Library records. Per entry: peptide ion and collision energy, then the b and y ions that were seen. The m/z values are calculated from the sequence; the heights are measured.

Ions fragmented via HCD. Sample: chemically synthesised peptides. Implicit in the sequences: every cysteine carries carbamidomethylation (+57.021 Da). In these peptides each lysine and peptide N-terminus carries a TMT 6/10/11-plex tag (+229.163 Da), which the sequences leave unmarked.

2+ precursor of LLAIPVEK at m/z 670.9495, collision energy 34
m=343.254 h=25.0 b1
m=351.223 h=1.0 y4++
m=376.276 h=14.0 y1
m=456.338 h=23.0 b2
m=505.318 h=8.0 y2
m=527.375 h=59.0 b3
m=604.387 h=3.0 y3
m=640.460 h=57.0 b4
m=701.440 h=100.0 y4
m=814.524 h=14.0 y5
m=836.581 h=2.0 b6
m=885.561 h=14.0 y6
m=965.623 h=4.0 b7
m=998.645 h=14.0 y7

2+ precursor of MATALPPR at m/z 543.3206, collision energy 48
m=175.119 h=61.0 y1
m=272.172 h=20.0 y2
m=361.211 h=33.0 b1
m=369.224 h=38.0 y3
m=432.248 h=38.0 b2
m=482.309 h=10.0 y4
m=533.295 h=87.0 b3
m=553.346 h=7.0 y5
m=604.333 h=100.0 b4
m=717.417 h=22.0 b5
m=725.430 h=6.0 y7

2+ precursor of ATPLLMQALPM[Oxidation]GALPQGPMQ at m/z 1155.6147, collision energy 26
m=147.076 h=2.0 y1
m=278.117 h=1.0 y2
m=375.170 h=9.0 y3
m=402.255 h=3.0 b2
m=432.191 h=19.0 y4
m=560.250 h=1.0 y5
m=612.392 h=2.0 b4
m=657.302 h=100.0 y6
m=725.476 h=4.0 b5
m=770.387 h=10.0 y7
m=856.516 h=4.0 b6
m=898.445 h=1.0 y9
m=984.575 h=5.0 b7
m=1055.612 h=13.0 b8
m=1142.533 h=21.0 y11
m=1168.696 h=53.0 b9
m=1255.617 h=1.0 y12
m=1412.784 h=2.0 b11
m=1540.843 h=7.0 b13
m=1653.927 h=26.0 b14
m=1879.038 h=1.0 b16

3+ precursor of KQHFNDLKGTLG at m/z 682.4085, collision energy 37
m=189.123 h=4.0 y2
m=290.171 h=1.0 y3
m=294.218 h=22.0 b1++
m=358.247 h=41.0 b2++
m=409.271 h=1.0 y6++
m=426.776 h=81.0 b3++
m=500.311 h=26.0 b4++
m=557.332 h=23.0 b5++
m=587.428 h=24.0 b1
m=614.846 h=100.0 b6++
m=665.869 h=2.0 y10++
m=671.388 h=14.0 b7++
m=704.450 h=22.0 y5
m=715.487 h=15.0 b2
m=817.534 h=36.0 y6
m=852.546 h=9.0 b3
m=932.561 h=10.0 y7
m=999.614 h=2.0 b4
m=1046.604 h=19.0 y8
m=1113.657 h=2.0 b5
m=1193.673 h=13.0 y9
m=1228.684 h=9.0 b6
m=1330.732 h=4.0 y10
m=1341.768 h=2.0 b7

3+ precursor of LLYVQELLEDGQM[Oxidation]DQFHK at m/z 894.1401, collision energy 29
m=257.171 h=23.0 y2++
m=330.705 h=9.0 y3++
m=343.254 h=31.0 b1
m=376.276 h=75.0 y1
m=394.734 h=14.0 y4++
m=452.248 h=13.0 y5++
m=456.338 h=32.0 b2
m=513.335 h=80.0 y2
m=525.766 h=20.0 y6++
m=589.795 h=5.0 y7++
m=618.306 h=57.0 y8++
m=619.402 h=53.0 b3
m=660.403 h=44.0 y3
m=675.819 h=24.0 y9++
m=718.470 h=60.0 b4
m=740.340 h=11.0 y10++
m=788.462 h=20.0 y4
m=796.882 h=10.0 y11++
m=846.529 h=41.0 b5
m=853.424 h=6.0 y12++
m=903.489 h=33.0 y5
m=917.946 h=3.0 y13++
m=975.571 h=100.0 b6
m=981.975 h=4.0 y14++
m=1031.509 h=4.0 y15++
m=1050.524 h=15.0 y6
m=1088.655 h=82.0 b7
m=1113.041 h=4.0 y16++
m=1153.072 h=8.0 b17++
m=1169.583 h=3.0 y17++
m=1178.583 h=4.0 y7
m=1201.739 h=44.0 b8
m=1235.604 h=13.0 y8
m=1330.782 h=32.0 b9
m=1350.631 h=16.0 y9
m=1445.809 h=46.0 b10
m=1479.674 h=13.0 y10
m=1502.830 h=12.0 b11
m=1592.758 h=7.0 y11
m=1630.889 h=11.0 b12
m=1892.951 h=4.0 b14